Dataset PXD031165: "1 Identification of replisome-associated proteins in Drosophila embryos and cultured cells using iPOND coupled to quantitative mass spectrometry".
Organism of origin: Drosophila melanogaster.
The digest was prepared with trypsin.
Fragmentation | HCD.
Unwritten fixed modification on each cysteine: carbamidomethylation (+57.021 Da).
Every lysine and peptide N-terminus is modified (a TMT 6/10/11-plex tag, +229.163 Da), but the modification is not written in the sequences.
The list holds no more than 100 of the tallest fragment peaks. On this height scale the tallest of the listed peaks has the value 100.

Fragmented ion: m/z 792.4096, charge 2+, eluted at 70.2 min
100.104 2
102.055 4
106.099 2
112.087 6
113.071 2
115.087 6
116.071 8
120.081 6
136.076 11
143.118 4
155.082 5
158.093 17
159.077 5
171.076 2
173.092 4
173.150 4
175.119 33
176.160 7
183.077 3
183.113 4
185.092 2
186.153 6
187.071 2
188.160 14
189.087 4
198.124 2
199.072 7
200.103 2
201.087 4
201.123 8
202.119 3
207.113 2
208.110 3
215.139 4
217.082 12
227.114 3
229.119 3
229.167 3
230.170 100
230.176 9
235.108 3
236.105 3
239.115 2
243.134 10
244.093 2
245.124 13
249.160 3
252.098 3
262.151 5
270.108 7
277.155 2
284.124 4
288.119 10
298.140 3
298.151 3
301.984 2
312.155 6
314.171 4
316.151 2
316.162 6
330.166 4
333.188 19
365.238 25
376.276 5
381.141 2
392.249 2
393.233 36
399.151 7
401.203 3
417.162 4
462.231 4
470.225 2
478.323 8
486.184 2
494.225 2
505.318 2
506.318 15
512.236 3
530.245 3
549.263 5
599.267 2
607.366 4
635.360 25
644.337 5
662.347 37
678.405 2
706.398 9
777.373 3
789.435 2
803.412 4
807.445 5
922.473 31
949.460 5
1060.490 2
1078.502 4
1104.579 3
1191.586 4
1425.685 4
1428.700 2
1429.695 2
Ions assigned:
  175.119 y1
  262.151 y2
  333.188 y3
  462.231 y4
  549.263 y5
  662.347 y6
  777.373 y7
  949.460 y9
  1078.502 y10
  1191.586 y11
  393.233 b1
  506.318 b2
  635.360 b3
  706.398 b4
  807.445 b5
  922.473 b6
  158.093 y1-NH3
  245.124 y2-NH3
  316.162 y3-NH3
  644.337 y6-H2O
  1060.490 y10-H2O
  789.435 b5-H2O
  1104.579 b8-H2O
  365.238 a1
  478.323 a2
  607.366 a3
  678.405 a4
  155.082 int. AT-H2O
  159.077 int. AS
  173.092 int. AT
  183.113 int. LS-H2O
  189.087 int. TD-CO
  199.072 int. TD-H2O
  201.087 int. Q[+0.9840]A
  201.123 int. LS
  215.139 int. IQ[+0.9840]-CO
  217.082 int. TD
  229.119 int. DL
  243.134 int. IQ[+0.9840]
  270.108 int. ATD-H2O
  288.119 int. ATD
  298.140 int. DLS-H2O
  312.155 int. TDL-H2O
  314.171 int. IQ[+0.9840]A
  316.151 int. DLS
  330.166 int. TDL
  401.203 int. ATDL
  417.162 int. Q[+0.9840]ATD
  102.055 imm E
  112.087 imm R-NH3
  136.076 imm Y
  230.170 whole tag
Best match: YIQ[+0.9840]ATDLSEASR
Confidence in the match: 0.99
Mods: deamidation on Q3 | Precursor error: +0.3 ppm | Bond coverage: 11 of 11 | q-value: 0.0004 | Protein: Cofilin/actin-depolymerizing factor homolog (tsr, P45594) | Position in protein: 124-135 | Precursor neutral mass: 1582.805 Da